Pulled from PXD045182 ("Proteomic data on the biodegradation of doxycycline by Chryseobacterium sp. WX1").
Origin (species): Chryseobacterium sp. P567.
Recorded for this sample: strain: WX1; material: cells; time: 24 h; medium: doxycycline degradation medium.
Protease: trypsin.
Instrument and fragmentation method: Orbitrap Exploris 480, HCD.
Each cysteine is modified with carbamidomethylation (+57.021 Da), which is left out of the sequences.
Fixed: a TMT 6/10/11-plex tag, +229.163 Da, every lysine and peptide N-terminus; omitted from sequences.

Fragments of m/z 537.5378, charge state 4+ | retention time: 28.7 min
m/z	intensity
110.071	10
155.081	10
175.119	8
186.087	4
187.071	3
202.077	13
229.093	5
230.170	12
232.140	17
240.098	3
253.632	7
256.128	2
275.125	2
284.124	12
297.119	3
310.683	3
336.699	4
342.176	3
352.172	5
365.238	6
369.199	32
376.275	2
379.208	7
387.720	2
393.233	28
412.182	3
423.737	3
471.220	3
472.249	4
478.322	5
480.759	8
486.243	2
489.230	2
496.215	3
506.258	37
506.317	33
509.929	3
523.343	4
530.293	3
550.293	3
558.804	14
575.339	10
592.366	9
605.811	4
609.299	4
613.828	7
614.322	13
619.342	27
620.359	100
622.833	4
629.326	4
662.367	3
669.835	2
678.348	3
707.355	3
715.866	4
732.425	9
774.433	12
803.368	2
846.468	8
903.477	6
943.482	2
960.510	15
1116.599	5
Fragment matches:
- y1 +R, 175.119
- y2 +G, 232.140
- y3 +H, 369.199
- y4 +H, 506.258
- y4^2, 253.632
- y5 +L, 619.342
- y6 +L, 732.425
- y7 +N, 846.468
- y7^2, 423.737
- y8 +N, 960.510
- y8^2, 480.759
- y9^2 +V, 530.293
- y10 +G, 1116.599
- y10^2, 558.804
- y11^2 +Q, 622.833
- y13^2 +GE, 715.866
- y14^3 +P, 509.929
- b1 +Y, 393.233
- b2 +L, 506.317
- b3 +N, 620.359
- b5 +PG, 774.433
- b6 +E, 903.477
- y3-17, 352.172
- y4-17, 489.230
- y8-17, 943.482
- y8-17^2, 472.249
- y10-17^2, 550.293
- y11-17^2, 614.322
- y12-18^2, 678.348
- y13-17^2, 707.355
- a1, 365.238
- a2, 478.322
- a3, 592.366
- PG internal, 155.081
- QG internal, 186.087
- GE internal, 187.071
- NN internal, 229.093
- HH internal, 275.125
- PGE internal, 284.124
- NNL internal, 342.176
- PGEQ internal, 412.182
- imm(H), 110.071
- cleaved tag, 230.170
Top hit: YLNPGEQGVNNLLHHGR
Confidence: 0.99
Matched intensity: 85%; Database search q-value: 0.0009; Neutral mass: 2146.122 Da; Order not shown by the fragments: none